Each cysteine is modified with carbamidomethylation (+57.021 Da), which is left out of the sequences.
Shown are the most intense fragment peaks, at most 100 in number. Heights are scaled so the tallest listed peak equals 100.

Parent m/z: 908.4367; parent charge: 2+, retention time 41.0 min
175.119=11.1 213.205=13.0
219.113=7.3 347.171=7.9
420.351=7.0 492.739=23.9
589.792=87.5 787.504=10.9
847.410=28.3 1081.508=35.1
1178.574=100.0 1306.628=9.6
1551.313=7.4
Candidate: AFQYGAPPHGGMAAGIDR (90%)
Modifications: none | Elemental formula: C80H118N24O23S | Monoisotopic mass: 1814.8522 Da | Precursor mass error: +3.6 ppm | Matched intensity: 89% | Backbone bonds with an ion: 8 of 17 | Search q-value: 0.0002 | Protein match: Aspartate--tRNA(Asp/Asn) ligase (aspS, Q57DZ8) | Residues: 526-543 | Organism: Brucella abortus | Measured neutral mass: 1814.859 Da
Assignments: y1 175.119, b2 219.113, b3 347.171, y10^2 492.739, y12^2 589.792, y9 847.410, y11 1081.508, y12 1178.574, y14 1306.628

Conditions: Species sampled: Brucella abortus. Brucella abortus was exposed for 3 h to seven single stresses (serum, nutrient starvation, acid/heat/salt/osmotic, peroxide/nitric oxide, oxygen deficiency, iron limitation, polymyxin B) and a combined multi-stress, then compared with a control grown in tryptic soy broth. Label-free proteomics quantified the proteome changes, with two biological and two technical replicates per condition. Sample details: strain: 104-M; material: cells. The proteins had been digested by trypsin. Tandem mass spectra were obtained on Q Exactive.